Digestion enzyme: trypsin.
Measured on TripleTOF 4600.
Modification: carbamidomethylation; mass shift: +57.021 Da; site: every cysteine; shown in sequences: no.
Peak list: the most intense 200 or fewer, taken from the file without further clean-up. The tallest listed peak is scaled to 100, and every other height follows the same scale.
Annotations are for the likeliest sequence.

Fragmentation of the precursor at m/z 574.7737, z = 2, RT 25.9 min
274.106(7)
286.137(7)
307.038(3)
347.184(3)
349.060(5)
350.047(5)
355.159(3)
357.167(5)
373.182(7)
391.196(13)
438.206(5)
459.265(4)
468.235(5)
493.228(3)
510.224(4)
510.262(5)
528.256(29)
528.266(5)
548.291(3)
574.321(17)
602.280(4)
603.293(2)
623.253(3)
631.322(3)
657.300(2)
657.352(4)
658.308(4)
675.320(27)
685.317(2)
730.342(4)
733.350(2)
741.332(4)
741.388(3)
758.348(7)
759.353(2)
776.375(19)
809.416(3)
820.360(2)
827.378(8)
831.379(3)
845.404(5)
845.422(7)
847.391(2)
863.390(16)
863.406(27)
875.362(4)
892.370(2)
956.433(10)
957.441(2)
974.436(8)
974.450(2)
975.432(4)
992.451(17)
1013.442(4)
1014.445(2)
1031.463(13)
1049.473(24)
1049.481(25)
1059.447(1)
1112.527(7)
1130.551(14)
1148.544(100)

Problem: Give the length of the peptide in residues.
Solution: 10 residues in total.

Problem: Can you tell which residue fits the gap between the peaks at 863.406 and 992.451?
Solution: Between the peaks lies a gap of 129.045, matching glutamate (E), for which the residue mass is 129.043.

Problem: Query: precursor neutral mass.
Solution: In daltons, 1147.533, from (m/z − 1.00728) × 2.

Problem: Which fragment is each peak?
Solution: 1148.544 -> p | 528.256 -> y4 | 675.320 -> y5 | 863.406 -> y7 | 1049.473 -> y9 | 776.375 -> y6 | 992.451 -> y8 | 1031.463 -> y9-H2O | 391.196 -> y3 | 974.436 -> b9 | 373.182 -> y3-H2O | 758.348 -> b7 | 286.137 -> b3 | 274.106 -> int GES | 845.404 -> y7-H2O | 975.432 -> b9 isotope | 355.159 -> b4-H2O | 759.353 -> b7 isotope

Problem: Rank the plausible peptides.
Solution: VGESTFHTDR [99%]